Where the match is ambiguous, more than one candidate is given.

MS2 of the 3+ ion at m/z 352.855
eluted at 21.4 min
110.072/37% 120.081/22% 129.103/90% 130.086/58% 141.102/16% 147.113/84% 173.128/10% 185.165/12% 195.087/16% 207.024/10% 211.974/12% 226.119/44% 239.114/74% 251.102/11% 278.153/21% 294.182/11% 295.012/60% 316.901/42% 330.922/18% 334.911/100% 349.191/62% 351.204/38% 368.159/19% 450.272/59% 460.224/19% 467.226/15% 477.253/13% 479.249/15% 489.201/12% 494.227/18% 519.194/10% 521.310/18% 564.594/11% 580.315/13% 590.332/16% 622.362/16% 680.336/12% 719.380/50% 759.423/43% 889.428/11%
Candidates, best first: {"APQ(+0.98)HTAVGFK": "99%"}
PTMs: deamidation on Q3; Intensity explained: 42%; Organism: Homo sapiens; Neutral mass: 1055.543 Da; Stretches of unproven order: A1-Q3
Labelled peaks: 110.072: H immonium, 120.081: F immonium, 129.103: y1-18, 130.086: y1-17, 141.102: a2, 147.113: y1, 294.182: y2, 351.204: y3, 368.159: int Q(+0.98)HT, 450.272: y4, 521.310: y5, 622.362: y6, 759.423: y7
Further peaks fit a co-eluting peptide: VTHELQAMK (3+, m/z 352.86): 278.153: y2, 349.191: y3, 467.226: b4, 477.253: y4, 580.315: b5, 590.332: y5, 719.380: y6

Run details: The sample was obtained from Homo sapiens. Enzyme: trypsin. Peptide fragmentation: HCD.